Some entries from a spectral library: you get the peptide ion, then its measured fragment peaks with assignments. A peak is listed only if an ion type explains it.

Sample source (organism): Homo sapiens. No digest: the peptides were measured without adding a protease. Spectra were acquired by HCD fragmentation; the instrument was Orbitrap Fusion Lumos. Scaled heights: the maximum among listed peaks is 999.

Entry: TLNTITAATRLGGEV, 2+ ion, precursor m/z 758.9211
187.14 (218) [a2] 215.14 (123) [b2] 226.12 (188) [int TAA-H2O]
244.13 (52) [int TAA] 329.18 (57) [b3] 412.22 (147) [b4-H2O]
430.23 (89) [b4] 525.30 (59) [b5-H2O] 731.41 (108) [y7]
802.44 (200) [y8] 873.48 (313) [y9] 974.53 (999) [y10]
1087.61 (247) [y11] 1188.66 (146) [y12] 1302.70 (168) [y13]
Match confidence: 99%

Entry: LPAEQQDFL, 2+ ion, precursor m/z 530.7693
120.08 (999) [Imm-F] 132.10 (452) [y1] 183.15 (47) [a2]
211.14 (72) [b2] 279.17 (139) [y2] 282.18 (44) [b3]
298.14 (55) [int PAE] 411.22 (84) [b4] 426.20 (96) [int PAEQ]
539.28 (156) [b5] 554.26 (49) [int PAEQQ] 667.34 (113) [b6]
669.28 (109) [int PAEQQD] 765.34 (68) [b7-NH3] 782.37 (798) [b7]
929.44 (81) [b8]
Match confidence: 99%

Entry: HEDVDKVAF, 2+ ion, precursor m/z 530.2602
110.07 (817) [Imm-H] 120.08 (999) [Imm-F] 143.12 (178) [int VA-CO]
166.09 (537) [y1] 171.11 (212) [int VA] 237.12 (709) [y2]
239.11 (236) [a2] 244.13 (177) [int DK] 249.10 (172) [b2-H2O]
267.11 (542) [b2] 353.66 (172) [b6-H2O 2+] 382.14 (184) [b3]
403.20 (808) [b7-H2O 2+] 412.20 (592) [b7 2+] 447.72 (936) [b8 2+]
481.20 (424) [b4] 596.23 (776) [b5] 724.33 (890) [b6]
793.41 (203) [y7] 805.38 (551) [b7-H2O] 823.39 (294) [b7]
922.45 (182) [y8]
Match confidence: 99%